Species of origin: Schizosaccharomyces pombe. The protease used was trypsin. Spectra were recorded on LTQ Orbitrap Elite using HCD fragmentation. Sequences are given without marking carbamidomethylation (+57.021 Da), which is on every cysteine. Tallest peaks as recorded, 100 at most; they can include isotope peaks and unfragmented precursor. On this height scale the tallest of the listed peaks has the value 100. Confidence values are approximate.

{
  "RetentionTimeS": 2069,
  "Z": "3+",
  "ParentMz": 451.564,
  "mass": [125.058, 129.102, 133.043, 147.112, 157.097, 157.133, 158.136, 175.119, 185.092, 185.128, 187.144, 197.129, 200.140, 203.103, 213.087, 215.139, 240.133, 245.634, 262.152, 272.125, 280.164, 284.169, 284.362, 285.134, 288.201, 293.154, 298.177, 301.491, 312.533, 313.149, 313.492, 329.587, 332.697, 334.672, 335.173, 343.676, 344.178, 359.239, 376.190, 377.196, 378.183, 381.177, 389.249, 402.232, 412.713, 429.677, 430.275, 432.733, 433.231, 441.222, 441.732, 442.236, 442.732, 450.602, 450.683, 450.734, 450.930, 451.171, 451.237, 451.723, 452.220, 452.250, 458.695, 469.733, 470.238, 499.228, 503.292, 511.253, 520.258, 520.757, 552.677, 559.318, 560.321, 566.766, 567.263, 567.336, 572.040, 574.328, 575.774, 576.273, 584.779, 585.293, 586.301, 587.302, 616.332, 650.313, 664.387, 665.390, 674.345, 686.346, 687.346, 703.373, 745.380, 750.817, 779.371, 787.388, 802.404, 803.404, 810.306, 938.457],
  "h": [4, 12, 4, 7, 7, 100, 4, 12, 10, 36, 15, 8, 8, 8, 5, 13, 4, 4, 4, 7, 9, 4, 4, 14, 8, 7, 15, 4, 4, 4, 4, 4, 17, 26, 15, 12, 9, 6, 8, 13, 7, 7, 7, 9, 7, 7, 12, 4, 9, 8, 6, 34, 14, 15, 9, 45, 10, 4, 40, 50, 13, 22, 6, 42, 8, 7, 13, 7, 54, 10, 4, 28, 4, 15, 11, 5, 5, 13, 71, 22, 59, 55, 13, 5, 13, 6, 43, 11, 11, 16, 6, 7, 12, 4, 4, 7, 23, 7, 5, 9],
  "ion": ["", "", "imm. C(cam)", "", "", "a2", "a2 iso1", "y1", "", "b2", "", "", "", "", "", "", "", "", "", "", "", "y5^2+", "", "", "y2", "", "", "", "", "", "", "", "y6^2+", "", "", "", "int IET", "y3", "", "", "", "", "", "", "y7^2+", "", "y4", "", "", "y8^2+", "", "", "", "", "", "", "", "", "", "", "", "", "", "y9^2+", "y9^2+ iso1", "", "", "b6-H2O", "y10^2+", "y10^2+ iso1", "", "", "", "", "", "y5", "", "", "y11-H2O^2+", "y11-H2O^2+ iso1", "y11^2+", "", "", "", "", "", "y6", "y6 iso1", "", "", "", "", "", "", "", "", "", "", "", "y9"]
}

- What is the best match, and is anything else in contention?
  AIETGGCPHAAIR (prob. 0.99)